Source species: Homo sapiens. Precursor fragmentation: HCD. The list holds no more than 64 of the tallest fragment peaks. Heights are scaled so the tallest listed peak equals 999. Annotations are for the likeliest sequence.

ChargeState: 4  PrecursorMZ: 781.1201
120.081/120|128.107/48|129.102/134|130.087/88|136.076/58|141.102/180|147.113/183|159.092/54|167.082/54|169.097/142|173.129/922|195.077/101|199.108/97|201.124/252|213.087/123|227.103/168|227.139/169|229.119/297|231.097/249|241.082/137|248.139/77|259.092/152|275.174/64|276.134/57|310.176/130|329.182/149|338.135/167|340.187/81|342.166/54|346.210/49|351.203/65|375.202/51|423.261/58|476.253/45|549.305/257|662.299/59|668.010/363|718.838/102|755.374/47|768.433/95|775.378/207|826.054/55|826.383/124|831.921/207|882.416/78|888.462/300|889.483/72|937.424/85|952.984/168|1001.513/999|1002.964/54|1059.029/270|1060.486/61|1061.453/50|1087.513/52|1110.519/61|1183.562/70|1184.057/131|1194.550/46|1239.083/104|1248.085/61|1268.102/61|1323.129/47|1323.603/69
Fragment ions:
120.081,imm(F)
129.102,y1-H2O
130.087,y1-NH3
147.113,y1
199.108,int(PE-CO)
201.124,y2-NH3
213.087,int(DP)
227.103,int(PE)
229.119,int(DL)
231.097,int(EE-CO)
241.082,int(EE-H2O)
259.092,int(EE)
275.174,y3
276.134,int(FAG)
329.182,y4-NH3
340.187,int(PEL)
346.210,y4
476.253,y5-NH3
662.299,y12(2+)
668.010,y18(3+)
718.838,y13(2+)
775.378,y14(2+)
831.921,y15(2+)
888.462,y16(2+)
937.424,y9
952.984,y17(2+)
1001.513,y18(2+)
1059.029,y19(2+)
Sequence: [Carbamyl]-EDLC[Carbamidomethyl]EMALDPELLLLRDDGEEEFAGAK (prob. 90%)
Mods: carbamylation on the N-terminus and carbamidomethylation on C4 | Chemical formula: C132H209N33O50S2 | Calculated mass: 3120.4267 Da | Mass error: +7.9 ppm | Matched intensity: 57% | Bonds covered: 12 of 26 | Source protein: Cell cycle and apoptosis regulator protein 2 (CCAR2, Q8N163) | Residues the ladder does not order: E1-L8, R16-D18, G19-F23, G25-A26